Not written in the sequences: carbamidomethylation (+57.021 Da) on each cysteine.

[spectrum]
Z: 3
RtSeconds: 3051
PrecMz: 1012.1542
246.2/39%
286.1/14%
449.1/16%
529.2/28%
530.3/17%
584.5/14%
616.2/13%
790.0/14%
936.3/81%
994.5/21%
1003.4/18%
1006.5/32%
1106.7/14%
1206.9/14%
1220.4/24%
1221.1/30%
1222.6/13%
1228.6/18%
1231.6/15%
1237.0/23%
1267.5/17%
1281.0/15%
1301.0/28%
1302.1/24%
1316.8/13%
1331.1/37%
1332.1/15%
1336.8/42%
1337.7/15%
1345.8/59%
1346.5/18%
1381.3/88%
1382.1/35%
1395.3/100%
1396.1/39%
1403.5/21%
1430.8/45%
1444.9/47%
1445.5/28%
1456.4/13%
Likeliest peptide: IDGYITSYREEEQPADRWTEYSVVK - highly likely, 90%
Formula: C135H200N34O46
Monoisotopic mass: 3033.4356 Da
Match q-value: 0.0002
Organism: Homo sapiens
Observed mass: 3033.441 Da
Stretches of unproven order: I1-D2, T6-E12, Q13-D16, R17-E20, Y21-S22
Interpreted peaks:
m/z 1395.3: b23(2+)
m/z 936.3: y23(3+)
m/z 1345.8: b22(2+)
m/z 1444.9: b24(2+)
m/z 246.2: y2
m/z 1006.5: precursor-H2O(3+)
m/z 1220.4: b20(2+)
m/z 1237.0: y20(2+)
m/z 1403.5: y23(2+)
m/z 994.5: y8-NH3
m/z 449.1: b4
m/z 584.5: y9(2+)
m/z 286.1: b3
m/z 790.0: y13(2+)
m/z 1456.4: b12

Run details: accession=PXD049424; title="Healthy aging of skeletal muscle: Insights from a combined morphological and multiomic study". The material is from Homo sapiens. Sample details: material: skeletal muscle biopsy; clinical group: healthy (no neuromuscular disorder); extract: whole tissue protein lysate, tryptic digest. Peptides were generated by digestion with trypsin. MS instrument: Orbitrap Fusion Lumos | fragmentation: HCD. Expect fragment mass errors of up to 0.5 m/z.